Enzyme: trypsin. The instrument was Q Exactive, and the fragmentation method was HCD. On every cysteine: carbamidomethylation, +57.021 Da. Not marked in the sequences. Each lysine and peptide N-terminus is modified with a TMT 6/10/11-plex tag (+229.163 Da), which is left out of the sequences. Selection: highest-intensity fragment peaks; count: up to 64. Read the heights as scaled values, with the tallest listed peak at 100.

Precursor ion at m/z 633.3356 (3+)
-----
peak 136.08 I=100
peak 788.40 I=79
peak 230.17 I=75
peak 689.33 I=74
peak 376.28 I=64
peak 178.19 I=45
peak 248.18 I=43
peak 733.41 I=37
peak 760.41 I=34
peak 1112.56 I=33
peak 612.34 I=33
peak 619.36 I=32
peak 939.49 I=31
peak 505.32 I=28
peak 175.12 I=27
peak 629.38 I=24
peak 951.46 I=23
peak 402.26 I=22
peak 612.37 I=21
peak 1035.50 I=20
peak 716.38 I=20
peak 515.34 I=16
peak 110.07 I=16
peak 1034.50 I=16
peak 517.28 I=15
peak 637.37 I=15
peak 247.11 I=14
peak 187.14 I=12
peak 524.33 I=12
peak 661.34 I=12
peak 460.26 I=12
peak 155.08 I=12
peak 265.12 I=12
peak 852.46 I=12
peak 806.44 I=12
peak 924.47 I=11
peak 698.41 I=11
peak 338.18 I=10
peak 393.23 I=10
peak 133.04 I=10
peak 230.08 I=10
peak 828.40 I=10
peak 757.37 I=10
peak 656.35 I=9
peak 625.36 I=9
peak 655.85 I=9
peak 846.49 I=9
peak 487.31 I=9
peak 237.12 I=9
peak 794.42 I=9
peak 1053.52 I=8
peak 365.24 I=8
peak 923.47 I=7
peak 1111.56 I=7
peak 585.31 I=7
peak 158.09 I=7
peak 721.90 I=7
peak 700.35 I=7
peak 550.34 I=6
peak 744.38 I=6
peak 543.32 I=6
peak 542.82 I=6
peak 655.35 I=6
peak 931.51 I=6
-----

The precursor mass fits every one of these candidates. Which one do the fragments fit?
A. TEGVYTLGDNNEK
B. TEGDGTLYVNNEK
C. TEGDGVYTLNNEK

C
Matched b and y fragment ions: 6 for A, 7 for B and 10 for C.

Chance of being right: 99%
Annotation: 136.08 [Imm-Y]; 788.40 [b6]; 230.17 [whole tag]; 689.33 [b5]; 376.28 [y1]; 733.41 [y4]; 760.41 [a6]; 619.36 [y3]; 505.32 [y2]; 951.46 [b7]; 1035.50 [b8-H2O isotope]; 716.38 [y4-NH3]; 1034.50 [b8-H2O]; 517.28 [b3]; 661.34 [a5]; 460.26 [b2]; 846.49 [y5]; 487.31 [y2-H2O]; 923.47 [a7]